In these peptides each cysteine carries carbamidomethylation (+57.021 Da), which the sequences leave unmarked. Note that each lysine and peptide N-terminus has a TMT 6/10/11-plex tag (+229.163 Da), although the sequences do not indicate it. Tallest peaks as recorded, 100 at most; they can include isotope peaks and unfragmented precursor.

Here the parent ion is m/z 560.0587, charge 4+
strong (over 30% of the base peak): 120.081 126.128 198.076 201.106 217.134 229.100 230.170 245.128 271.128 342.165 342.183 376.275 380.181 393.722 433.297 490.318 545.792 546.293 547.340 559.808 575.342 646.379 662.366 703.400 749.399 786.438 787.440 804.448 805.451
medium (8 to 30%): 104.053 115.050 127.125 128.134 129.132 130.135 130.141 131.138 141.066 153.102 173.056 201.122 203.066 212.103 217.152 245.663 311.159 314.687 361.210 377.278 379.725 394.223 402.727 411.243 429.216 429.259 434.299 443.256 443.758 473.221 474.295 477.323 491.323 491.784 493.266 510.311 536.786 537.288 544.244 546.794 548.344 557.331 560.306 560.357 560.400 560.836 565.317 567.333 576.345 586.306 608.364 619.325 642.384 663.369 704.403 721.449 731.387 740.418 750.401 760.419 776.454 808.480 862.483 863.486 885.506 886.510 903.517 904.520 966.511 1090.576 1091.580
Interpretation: MITAGTVPFPMLSDGGGK 99%
Precursor error: +2.5 ppm
Share of listed intensity explained: 73%
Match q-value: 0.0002
Protein match: Alkyl hydroperoxide reductase C (DQK91_16965, A0A6P1ZCI2)
Neutral mass: 2236.206 Da
Identified fragments:
mz,ion
547.34,y4
786.44,b6-H2O
433.30,y2
229.10,internal PM
804.45,b6
376.28,y1
545.79,y9^2
217.13,internal PF-CO
749.40,y6
490.32,y3
245.13,internal PF
120.08,F immonium
201.11,internal PM-CO
703.40,b5
575.34,b3
662.37,y5
342.18,internal PFP
787.44,b6-H2O isotope
646.38,b4
546.29,y9^2 isotope
126.13,reporter ion
230.17,intact tag
805.45,b6 isotope
862.48,y7
127.13,reporter ion
129.13,reporter ion
474.30,b2
473.22,internal PFPM
903.52,b7
885.51,b7-H2O
128.13,reporter ion
548.34,y4 isotope
217.15,y2^2
750.40,y6 isotope
536.79,y9-H2O^2
1090.58,y9
131.14,reporter ion
130.14,reporter ion
434.30,y2 isotope
731.39,y6-H2O
115.05,internal GG
361.21,b1
557.33,b3-H2O
544.24,internal PMLSD
704.40,b5 isotope
203.07,internal SD
245.66,y3^2
104.05,M immonium
776.45,a6
586.31,internal PFPML
546.79,y9^2 2nd isotope
377.28,y1 isotope
863.49,y7 isotope
130.14,reporter ion
619.33,y10^2
576.35,b3 isotope
904.52,b7 isotope
886.51,b7-H2O isotope
537.29,y9-H2O^2 isotope
491.32,y3 isotope
429.22,internal PMLS
663.37,y5 isotope
173.06,internal DG
201.12,internal TV
1091.58,y9 isotope

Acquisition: Taxon: Oceanidesulfovibrio marinus. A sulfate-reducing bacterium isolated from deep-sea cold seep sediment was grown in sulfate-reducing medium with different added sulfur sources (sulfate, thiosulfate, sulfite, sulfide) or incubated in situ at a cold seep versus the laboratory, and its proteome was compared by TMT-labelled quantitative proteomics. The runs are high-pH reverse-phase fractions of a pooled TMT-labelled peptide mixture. The sample: run type: fraction series; strain: CS1; material: cells. The sample was digested using trypsin. Fragmentation by HCD; spectra measured on Q Exactive Plus.